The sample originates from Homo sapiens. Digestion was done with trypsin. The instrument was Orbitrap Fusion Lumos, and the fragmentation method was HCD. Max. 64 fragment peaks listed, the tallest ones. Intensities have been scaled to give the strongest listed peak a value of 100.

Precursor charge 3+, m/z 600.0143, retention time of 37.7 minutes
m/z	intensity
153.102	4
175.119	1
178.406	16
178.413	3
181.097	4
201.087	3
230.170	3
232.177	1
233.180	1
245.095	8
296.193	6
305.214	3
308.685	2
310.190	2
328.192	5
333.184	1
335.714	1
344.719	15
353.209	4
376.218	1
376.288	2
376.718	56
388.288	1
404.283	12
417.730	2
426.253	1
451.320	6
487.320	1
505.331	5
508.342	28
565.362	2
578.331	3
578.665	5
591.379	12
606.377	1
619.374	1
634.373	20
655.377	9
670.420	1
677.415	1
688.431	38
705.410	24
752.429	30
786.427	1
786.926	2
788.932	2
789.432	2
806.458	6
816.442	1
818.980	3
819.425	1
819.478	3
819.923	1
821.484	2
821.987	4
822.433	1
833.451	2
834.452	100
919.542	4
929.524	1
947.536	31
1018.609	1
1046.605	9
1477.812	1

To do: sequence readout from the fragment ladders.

Taking the precursor at m/z 600.0143 with its charge of 3+, we get a neutral mass of 1797.021 Da.

From a start of water plus a proton (19.018), the y ions read from the C-terminal end:
y1 451.320: +432.302 = K(+304.21)
y2 508.342: +57.022 = G
y3 655.377: +147.035 = M(+15.99)
y4 752.429: +97.052 = P
MH+ minus the last y ion: 1045.60 = an open gap

b ladder from the N-terminus, baseline proton = 1.007:
b1 404.283: +403.276 = V with the terminal +304.21
b2 505.331: +101.048 = T
b3 634.373: +129.042 = E
b4 705.410: +71.037 = A
b5 834.452: +129.042 = E
b6 947.536: +113.084 = L/I
b7 1046.605: +99.069 = V

Result: [+304.2071]-VTEAEIVPM[+15.9949]GK[+304.2071], 1797.020 Da (calculated). The mass differences alone cannot distinguish L from I.

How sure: 0.99
Fragment annotation:
- 201.087: int. EA
- 245.095: int. PM[+15.9949]
- 296.193: y3-CH4SO^2
- 305.214: whole tag
- 328.192: y3^2
- 344.719: y4-CH4SO^2
- 376.288: a1
- 376.718: y4^2
- 404.283: b1
- 426.253: y5^2
- 451.320: y1
- 487.320: b2-H2O
- 505.331: b2
- 508.342: y2
- 591.379: y3-CH4SO
- 606.377: a3
- 634.373: b3
- 655.377: y3
- 677.415: a4
- 688.431: y4-CH4SO
- 705.410: b4
- 752.429: y4
- 806.458: a5
- 816.442: b5-H2O
- 834.452: b5
- 919.542: a6
- 929.524: b6-H2O
- 947.536: b6
- 1018.609: a7
- 1046.605: b7